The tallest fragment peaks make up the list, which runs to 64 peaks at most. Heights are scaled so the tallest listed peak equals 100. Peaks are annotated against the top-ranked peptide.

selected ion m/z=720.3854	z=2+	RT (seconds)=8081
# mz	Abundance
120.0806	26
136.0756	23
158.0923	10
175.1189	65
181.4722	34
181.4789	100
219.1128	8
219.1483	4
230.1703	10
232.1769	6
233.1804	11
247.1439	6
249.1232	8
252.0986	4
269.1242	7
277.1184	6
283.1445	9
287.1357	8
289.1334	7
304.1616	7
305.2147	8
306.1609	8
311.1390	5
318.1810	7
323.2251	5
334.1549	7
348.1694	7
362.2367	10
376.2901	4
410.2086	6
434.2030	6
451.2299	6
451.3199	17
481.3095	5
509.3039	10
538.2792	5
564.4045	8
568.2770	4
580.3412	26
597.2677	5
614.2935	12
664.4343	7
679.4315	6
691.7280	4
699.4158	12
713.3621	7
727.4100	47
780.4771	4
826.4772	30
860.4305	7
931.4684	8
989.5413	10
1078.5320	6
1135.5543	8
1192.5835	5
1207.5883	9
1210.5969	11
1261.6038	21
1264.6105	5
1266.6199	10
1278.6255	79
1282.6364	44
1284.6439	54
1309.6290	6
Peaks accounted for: 175.1189 = y1; 727.4100 = b4; 826.4772 = b5; 580.3412 = b3; 120.0806 = immonium F; 136.0756 = immonium Y; 614.2935 = y4; 699.4158 = a4; 158.0923 = y1-NH3; 509.3039 = b2; 989.5413 = b6; 362.2367 = b1; 931.4684 = y7; 305.2147 = cleaved tag; 287.1357 = y2-NH3; 304.1616 = y2; 860.4305 = y6; 713.3621 = y5; 318.1810 = int. AFV; 1078.5320 = y8; 451.2299 = y3; 410.2086 = int. FVY; 434.2030 = y3-NH3; 597.2677 = y4-NH3; 481.3095 = a2
Peptide call: (tmtpro)-GFAFVYFER - very high
Elemental formula: C65[13C]7H99N13[15N]2O16
Calculated monoisotopic mass: 1438.7570 Da
Mass error: -0.5 ppm
Share of listed intensity explained: 39%
Bond coverage: 8 of 8
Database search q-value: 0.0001
Residues the ladder does not order: none

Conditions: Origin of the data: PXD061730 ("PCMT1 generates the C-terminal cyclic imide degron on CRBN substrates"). Species listed for the study: Homo sapiens and Mus musculus. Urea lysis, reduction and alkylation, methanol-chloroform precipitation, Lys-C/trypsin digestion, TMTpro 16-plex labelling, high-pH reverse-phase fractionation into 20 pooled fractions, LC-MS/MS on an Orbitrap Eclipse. Recorded for this sample: run type: fraction series; material: hippocampus; tmt channels: wild type and Crbn knockout mice (4 each); fraction: 7. Peptides were generated by digestion with trypsin. For these measurements the instrument was Orbitrap Eclipse and fragmentation was done by HCD.